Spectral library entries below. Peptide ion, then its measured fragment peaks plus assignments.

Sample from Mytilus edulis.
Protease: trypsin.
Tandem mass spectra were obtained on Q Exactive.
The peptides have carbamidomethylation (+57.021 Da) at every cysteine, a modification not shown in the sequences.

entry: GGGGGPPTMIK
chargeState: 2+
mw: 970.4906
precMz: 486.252
mz: [70.07, 72.08, 74.06, 75.06, 84.04, 84.08, 86.10, 87.06, 99.06, 101.07, 102.05, 104.05, 110.07, 115.05, 120.08, 127.05, 127.09, 129.10, 130.09, 136.08, 146.06, 147.11, 154.06, 155.08, 166.06, 172.07, 175.12, 184.07, 191.08, 201.10, 229.09, 241.09, 251.10, 258.12, 260.20, 261.16, 278.15, 286.11, 296.16, 330.15, 333.19, 343.70, 391.24, 399.20, 424.22, 427.20, 443.23, 446.27, 484.22, 492.28, 512.29, 525.26, 540.28, 558.29, 569.31, 571.32, 589.34, 654.32, 668.38, 686.39, 743.41, 800.43, 840.40, 857.45]
intensity: [92.68, 32.96, 7.28, 8.40, 25.51, 66.11, 91.75, 52.44, 7.27, 9.30, 9.75, 39.18, 74.17, 64.60, 21.58, 46.12, 30.00, 60.60, 43.97, 37.89, 10.03, 80.71, 8.00, 25.27, 7.44, 42.43, 17.99, 32.23, 11.28, 17.83, 18.09, 28.05, 11.04, 6.75, 28.03, 12.02, 9.92, 14.40, 11.72, 14.55, 14.28, 87.84, 16.71, 7.60, 7.57, 15.52, 10.23, 6.85, 6.63, 13.11, 8.39, 8.69, 18.75, 10.12, 8.23, 6.73, 98.29, 10.64, 8.89, 100.00, 30.03, 23.25, 7.88, 12.55]
ann: ["immonium P", null, "immonium T", null, null, "immonium K-NH3", "immonium L/I", "a2", null, null, null, "immonium M", null, "b2", null, null, "GP-CO internal", "y1-H2O", "y1-NH3", null, null, "y1", "b3-H2O", "GP internal", null, "b3", null, null, null, "a4", "b4", null, null, "a5", "y2", null, "PPT-H2O internal", "b5", "PPT internal", "PTM internal", null, "y6++", "y3", null, null, "PPTM internal", null, null, null, "y4", null, null, "PPTMI internal", null, null, null, "y5", null, "y6-H2O", "y6", "y7", "y8", null, "y9"]
Confidence: secure